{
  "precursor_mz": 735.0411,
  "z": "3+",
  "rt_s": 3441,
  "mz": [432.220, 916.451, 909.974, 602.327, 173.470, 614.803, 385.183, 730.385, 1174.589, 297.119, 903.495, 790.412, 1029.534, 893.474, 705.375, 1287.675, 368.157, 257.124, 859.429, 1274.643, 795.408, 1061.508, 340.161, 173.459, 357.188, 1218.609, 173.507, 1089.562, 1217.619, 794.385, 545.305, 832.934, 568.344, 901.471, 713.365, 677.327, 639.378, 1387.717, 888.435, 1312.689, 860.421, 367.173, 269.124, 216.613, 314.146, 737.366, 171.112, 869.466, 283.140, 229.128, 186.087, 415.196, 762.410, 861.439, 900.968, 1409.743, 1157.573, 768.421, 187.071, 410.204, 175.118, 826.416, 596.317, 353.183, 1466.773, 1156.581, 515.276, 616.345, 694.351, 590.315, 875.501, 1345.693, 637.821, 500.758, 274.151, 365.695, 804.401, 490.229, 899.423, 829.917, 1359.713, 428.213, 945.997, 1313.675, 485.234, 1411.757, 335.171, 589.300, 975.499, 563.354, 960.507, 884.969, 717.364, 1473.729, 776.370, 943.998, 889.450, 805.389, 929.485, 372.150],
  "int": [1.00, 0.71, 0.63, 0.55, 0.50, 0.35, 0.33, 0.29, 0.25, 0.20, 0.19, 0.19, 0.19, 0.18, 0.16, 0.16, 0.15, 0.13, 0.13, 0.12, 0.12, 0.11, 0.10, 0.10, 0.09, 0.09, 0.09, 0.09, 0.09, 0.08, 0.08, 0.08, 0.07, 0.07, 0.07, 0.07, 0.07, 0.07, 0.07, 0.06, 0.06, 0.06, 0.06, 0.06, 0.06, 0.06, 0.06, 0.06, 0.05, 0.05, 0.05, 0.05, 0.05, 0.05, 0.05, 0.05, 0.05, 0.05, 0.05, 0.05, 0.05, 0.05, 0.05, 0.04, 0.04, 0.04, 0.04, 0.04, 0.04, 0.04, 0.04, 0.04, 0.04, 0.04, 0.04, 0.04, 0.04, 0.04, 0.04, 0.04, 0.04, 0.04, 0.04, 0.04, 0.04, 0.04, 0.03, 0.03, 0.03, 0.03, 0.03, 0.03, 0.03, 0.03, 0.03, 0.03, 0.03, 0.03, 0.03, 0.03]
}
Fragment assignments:
175.118: y1
432.220: y4
216.613: y4++
545.305: y5
602.327: y6
730.385: y7
365.695: y7++
859.429: y8
916.451: y9
1029.534: y10
515.276: y10++
1312.689: y13
1409.743: y14
705.375: y14++
1466.773: y15
832.934: y17++
861.439: y18++
909.974: y19++
257.124: b3
314.146: b4
385.183: b5
737.366: b9
794.385: b10
1061.508: b13
1174.589: b14
1287.675: b15
1473.729: b17
415.196: y4-NH3
713.365: y7-NH3
357.188: y7-NH3++
899.423: y9-NH3
900.968: y19-H2O++
901.471: y19-NH3++
297.119: b4-NH3
367.173: b5-H2O
368.157: b5-NH3
776.370: b10-H2O
1156.581: b14-H2O
1157.573: b14-NH3
229.128: a3
171.112: internal GL
186.087: internal QG
187.071: internal GE
283.140: internal GAPG
353.183: internal PGPT
372.150: internal GEQG
410.204: internal PGPTG
428.213: internal IGEQ
Ranked matches:
1. GAQGAPGPTGPP[+15.9949]GLIGEQGIP[+15.9949]GSR | leaning

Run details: The sample under study is from Sus scrofa. Recorded for this sample: material: vocal fold; treatment: native (not decellularized). The protease used was trypsin. Instrument for these spectra: Orbitrap Fusion.